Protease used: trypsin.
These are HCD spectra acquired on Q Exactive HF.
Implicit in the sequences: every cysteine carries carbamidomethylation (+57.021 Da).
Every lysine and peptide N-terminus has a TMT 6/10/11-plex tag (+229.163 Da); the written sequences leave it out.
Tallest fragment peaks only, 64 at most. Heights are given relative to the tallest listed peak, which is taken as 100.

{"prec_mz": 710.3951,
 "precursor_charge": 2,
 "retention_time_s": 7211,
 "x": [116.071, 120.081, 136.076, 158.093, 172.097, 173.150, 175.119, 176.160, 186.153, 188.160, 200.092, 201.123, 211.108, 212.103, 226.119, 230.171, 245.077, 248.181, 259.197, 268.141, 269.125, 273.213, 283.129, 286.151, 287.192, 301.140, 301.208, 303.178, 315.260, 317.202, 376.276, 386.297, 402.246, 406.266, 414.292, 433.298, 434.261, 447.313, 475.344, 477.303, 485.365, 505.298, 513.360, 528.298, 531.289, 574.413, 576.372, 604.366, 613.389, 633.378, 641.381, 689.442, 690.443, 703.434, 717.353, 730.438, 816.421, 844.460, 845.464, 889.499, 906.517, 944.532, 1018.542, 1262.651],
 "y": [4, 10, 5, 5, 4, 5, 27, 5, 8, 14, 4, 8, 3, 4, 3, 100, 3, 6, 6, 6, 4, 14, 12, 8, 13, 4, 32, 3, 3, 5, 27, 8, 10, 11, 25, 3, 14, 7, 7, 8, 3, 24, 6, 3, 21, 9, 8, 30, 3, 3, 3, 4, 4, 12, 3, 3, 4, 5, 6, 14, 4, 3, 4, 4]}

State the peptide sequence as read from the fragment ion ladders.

From precursor m/z 710.3951 and charge 2+, the neutral mass comes to 1418.776 Da.

y ions read from the C-terminal end; the starting point is water plus a proton (19.018):
y1 175.119: +156.101 = R
y2 303.178: +128.059 = Q
y3 402.246: +99.068 = V
y4 531.289: +129.043 = E
y ion 717.353: +186.064 = maybe W, or A + D, or E + G; order not shown
y ion 816.421: +99.068 = V
Subtracting the last y ion from MH+: 603.36 = an unresolved gap

b ladder as read from the N-terminus, with a proton (1.007) as the base:
b1 287.192: +286.185 = G with the terminal +229.16
b2 434.261: +147.069 = F
b3 505.298: +71.037 = A
b4 604.366: +99.068 = V
b5 703.434: +99.068 = V
b ion 889.499: +186.065 = maybe W, or A + D, or E + G; order not shown
b ion 1018.542: +129.043 = E
From the last b ion to the whole peptide (MH+, less water): 383.23 = an unresolved gap

The steps fix GFAVV{186.065}EVQR, where a mass stands for residues that they leave open.

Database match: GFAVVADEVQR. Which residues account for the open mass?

The gap of 186.065 is AD, calculated 186.064.
Calculated mass 1418.772 Da; observed 1418.776 Da.

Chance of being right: 0.99
Assigned peaks: 120.081 (Imm-F), 158.093 (y1-17), 175.119 (y1), 230.171 (cleaved tag), 259.197 (a1), 286.151 (y2-17), 287.192 (b1), 303.178 (y2), 402.246 (y3), 406.266 (a2), 434.261 (b2), 477.303 (a3), 505.298 (b3), 531.289 (y4), 576.372 (a4), 604.366 (b4), 703.434 (b5), 717.353 (y6), 816.421 (y7), 889.499 (b7), 1018.542 (b8)
Likely interfering peptide: ALVTDDVVK, 2+, precursor 709.44. Ions: 376.276 (y1), 414.292 (b2), 475.344 (y2), 513.360 (b3), 574.413 (y3), 689.442 (y4), 844.460 (b6)